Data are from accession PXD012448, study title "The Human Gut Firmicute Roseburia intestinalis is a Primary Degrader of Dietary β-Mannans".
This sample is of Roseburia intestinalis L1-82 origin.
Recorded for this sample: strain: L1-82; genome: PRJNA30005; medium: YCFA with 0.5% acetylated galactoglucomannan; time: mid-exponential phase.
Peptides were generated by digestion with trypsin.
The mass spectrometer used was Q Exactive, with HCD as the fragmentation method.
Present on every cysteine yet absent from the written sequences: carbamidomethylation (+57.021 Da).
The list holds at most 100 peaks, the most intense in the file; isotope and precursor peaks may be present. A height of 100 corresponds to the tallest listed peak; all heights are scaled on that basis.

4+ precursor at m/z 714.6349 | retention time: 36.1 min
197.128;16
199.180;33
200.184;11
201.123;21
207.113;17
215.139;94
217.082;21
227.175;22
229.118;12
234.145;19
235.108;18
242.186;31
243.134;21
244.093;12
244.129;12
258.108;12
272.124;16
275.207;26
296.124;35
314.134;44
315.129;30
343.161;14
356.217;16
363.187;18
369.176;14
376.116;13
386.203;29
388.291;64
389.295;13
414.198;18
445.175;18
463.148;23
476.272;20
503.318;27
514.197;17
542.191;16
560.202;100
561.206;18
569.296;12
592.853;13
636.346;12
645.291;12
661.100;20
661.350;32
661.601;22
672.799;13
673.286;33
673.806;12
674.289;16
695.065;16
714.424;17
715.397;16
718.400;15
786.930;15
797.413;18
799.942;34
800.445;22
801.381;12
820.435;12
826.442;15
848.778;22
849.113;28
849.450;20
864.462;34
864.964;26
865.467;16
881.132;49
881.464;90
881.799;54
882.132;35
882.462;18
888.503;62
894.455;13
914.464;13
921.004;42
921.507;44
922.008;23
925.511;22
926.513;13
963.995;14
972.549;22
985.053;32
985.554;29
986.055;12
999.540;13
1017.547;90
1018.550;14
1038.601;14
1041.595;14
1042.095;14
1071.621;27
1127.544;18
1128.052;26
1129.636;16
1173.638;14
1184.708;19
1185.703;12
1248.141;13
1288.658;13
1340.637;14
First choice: TLPSEMDIKLEGDEIIVTRPN[Deamidated]DLKK (prob. 95%)
Modified residues: deamidation on N21; Elemental formula: C124H211N31O43S; Calculated monoisotopic mass: 2854.4998 Da; Precursor mass error: +3.7 ppm; Share of listed intensity explained: 57%; From protein: Large ribosomal subunit protein uL6 (rplF, A0AAQ2UDQ9); Protein positions: 37-61; Species: Roseburia intestinalis; Observed mass: 2854.510 Da; Order not shown by the fragments: T1-L2, S4-D7, G12-I15, T18-N21
Peak identities: y2 at 275.207 | y3 at 388.291 | y4 at 503.318 | y8 at 972.549 | y9 at 1071.621 | y10 at 1184.708 | y10++ at 592.853 | y14++ at 799.942 | y15++ at 864.462 | y16++ at 921.004 | y17++ at 985.053 | y18++ at 1041.595 | y22+++ at 848.778 | y23+++ at 881.132 | y23++++ at 661.100 | b2 at 215.139 | b2-H2O at 197.128 | int(PSE-H2O) at 296.124 | int(PSE) at 314.134 | int(EII) at 356.217 | int(EMD) at 376.116 | int(PSEM) at 445.175 | int(SEMD) at 463.148 | int(PSEMD) at 560.202 | int(PN[Deamidated]DLK) at 569.296 | int(PSEMDI) at 673.286 | y3 iso1 at 389.295 | int(PSEMD) iso1 at 561.206 | y23++++ iso1 at 661.350 | y23++++ iso2 at 661.601 | int(PSEMDI) iso1 at 674.289 | y14++ iso1 at 800.445 | y22+++ iso1 at 849.113 | y22+++ iso2 at 849.450 | y15++ iso1 at 864.964 | y15++ iso2 at 865.467 | y23+++ iso1 at 881.464 | y23+++ iso2 at 881.799 | y23+++ iso3 at 882.132 | y16++ iso1 at 921.507 | y16++ iso2 at 922.008 | y17++ iso1 at 985.554 | y17++ iso2 at 986.055 | y18++ iso1 at 1042.095 | y10 iso1 at 1185.703